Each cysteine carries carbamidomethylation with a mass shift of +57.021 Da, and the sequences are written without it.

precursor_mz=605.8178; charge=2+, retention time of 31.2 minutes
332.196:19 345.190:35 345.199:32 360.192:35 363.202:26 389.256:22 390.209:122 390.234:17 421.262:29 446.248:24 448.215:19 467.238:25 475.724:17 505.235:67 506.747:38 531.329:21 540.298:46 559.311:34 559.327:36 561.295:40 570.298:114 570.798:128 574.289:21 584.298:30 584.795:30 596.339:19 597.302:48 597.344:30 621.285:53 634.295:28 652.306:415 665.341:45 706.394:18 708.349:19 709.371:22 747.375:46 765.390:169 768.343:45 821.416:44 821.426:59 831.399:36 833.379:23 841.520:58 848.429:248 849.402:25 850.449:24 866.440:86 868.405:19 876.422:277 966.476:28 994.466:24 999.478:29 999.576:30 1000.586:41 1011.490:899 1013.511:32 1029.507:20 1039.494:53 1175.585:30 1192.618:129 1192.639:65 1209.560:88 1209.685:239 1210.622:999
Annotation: 390.209 y4 | 505.235 y5 | 652.306 y6 | 765.390 y7 | 848.429 y8 | 1011.490 y9 | 570.298 y10++ | 363.202 b3 | 446.248 b4 | 559.327 b5 | 706.394 b6 | 821.416 b7 | 634.295 y6-H2O | 747.375 y7-H2O | 831.399 y8-NH3 | 994.466 y9-NH3 | 561.295 y10-H2O++ | 345.190 b3-H2O | 531.329 a5 | 597.302 precursor-NH3++ | 1210.622 precursor | 360.192 internal YT(-h2o)L | 570.798 y10++ M+1
Rank 1: AKYT(-h2o)LFDASGR (0.90)
Chemical formula: C55H83N15O16
Explained intensity: 65%
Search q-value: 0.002
Observed mass: 1209.621 Da
Order not fixed by the main ion series: A8-R11

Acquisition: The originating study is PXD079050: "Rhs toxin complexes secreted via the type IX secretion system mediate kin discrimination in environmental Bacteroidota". The sample was sourced from Chryseobacterium nematophagum. Conditions of this sample: material: culture supernatant (secreted proteins); genotype: wild type; time: overnight culture; extract: TCA precipitation. Digestion: trypsin. Analysis was carried out on timsTOF HT.